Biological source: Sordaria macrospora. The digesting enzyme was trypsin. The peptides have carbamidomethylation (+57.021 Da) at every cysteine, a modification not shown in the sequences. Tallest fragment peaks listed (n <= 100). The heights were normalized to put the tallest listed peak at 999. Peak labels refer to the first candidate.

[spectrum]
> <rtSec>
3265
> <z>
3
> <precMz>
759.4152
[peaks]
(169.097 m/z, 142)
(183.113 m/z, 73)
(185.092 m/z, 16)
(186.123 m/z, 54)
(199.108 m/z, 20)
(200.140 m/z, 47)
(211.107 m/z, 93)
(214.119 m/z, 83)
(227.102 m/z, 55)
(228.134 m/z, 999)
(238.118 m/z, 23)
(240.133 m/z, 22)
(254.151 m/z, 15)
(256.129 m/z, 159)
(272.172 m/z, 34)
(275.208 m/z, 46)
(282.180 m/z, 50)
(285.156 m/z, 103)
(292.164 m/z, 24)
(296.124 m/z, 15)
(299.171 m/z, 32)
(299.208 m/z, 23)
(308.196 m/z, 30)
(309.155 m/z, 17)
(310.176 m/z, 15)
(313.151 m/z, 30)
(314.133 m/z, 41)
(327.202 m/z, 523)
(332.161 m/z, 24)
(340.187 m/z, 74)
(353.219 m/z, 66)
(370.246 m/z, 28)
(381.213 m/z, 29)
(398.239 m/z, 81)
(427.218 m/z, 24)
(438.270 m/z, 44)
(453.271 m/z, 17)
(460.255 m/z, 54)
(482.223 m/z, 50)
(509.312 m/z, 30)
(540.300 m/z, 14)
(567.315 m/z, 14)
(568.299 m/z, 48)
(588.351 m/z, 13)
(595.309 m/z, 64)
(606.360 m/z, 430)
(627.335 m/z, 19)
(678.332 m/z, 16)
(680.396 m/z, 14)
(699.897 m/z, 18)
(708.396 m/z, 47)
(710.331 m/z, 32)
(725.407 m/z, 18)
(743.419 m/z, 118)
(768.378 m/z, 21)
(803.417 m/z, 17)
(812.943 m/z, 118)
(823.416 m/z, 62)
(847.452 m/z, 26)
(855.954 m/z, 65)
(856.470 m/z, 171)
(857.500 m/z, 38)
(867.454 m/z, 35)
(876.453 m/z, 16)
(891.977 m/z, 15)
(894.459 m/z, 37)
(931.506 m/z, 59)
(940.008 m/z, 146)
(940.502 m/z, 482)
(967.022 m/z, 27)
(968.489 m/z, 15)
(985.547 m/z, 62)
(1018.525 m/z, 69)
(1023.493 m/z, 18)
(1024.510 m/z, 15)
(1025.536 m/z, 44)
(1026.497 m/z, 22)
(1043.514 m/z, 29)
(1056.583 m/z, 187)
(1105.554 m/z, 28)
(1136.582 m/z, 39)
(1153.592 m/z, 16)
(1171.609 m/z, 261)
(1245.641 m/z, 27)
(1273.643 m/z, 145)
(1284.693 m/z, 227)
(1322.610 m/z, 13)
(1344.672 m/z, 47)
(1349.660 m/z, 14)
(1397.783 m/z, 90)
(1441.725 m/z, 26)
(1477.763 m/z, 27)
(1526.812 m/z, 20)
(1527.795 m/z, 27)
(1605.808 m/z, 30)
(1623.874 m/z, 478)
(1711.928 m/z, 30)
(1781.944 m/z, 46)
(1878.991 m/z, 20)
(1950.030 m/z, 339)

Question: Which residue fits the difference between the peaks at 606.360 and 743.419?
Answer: It works out to 137.059, which fits histidine (H) (residue mass 137.059).

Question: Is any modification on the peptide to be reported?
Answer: The answer is no.

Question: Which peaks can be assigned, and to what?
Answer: 169.097 int(AP), 185.092 int(SP), 186.123 int(NV-CO), 199.108 int(PE-CO), 200.140 a2, 211.107 b2-NH3, 214.119 int(NV), 227.102 int(PE), 228.134 b2, 238.118 int(PAS-H2O), 240.133 int(APA), 256.129 int(PAS), 275.208 y2, 285.156 int(NVA), 292.164 int(YK), 296.124 int(SPE-H2O), 299.208 a3, 310.176 b3-NH3, 314.133 int(SPE), 327.202 b3, 332.161 int(PAY), 340.187 int(PEL), 370.246 a4, 381.213 b4-NH3, 398.239 b4, 427.218 int(SPEL), 438.270 y3, 453.271 int(PELL), 460.255 int(PAYK), 482.223 int(PASPE), 509.312 y4, 568.299 int(PELLD), 595.309 int(PASPEL), 606.360 y5, 743.419 y6, 855.954 y15 2+, 940.008 y17 2+, 985.547 y8, 1056.583 y9, 1153.592 y10-H2O, 1171.609 y10, 1284.693 y11, 1397.783 y12, 1526.812 y13, 1623.874 y14, 1781.944 y16, 1878.991 y17, 1950.030 y18

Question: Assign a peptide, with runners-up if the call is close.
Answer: {"INVAPASPELLDAELHPAYKK": "99%"}

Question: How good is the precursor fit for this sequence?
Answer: Using the theoretical m/z of 759.4144, one obtains an error of +1.1 ppm.

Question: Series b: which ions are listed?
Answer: b2, b3 and b4.

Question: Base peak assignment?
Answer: m/z 228.134 = b2; the first 2 residues (IN), charge 1+.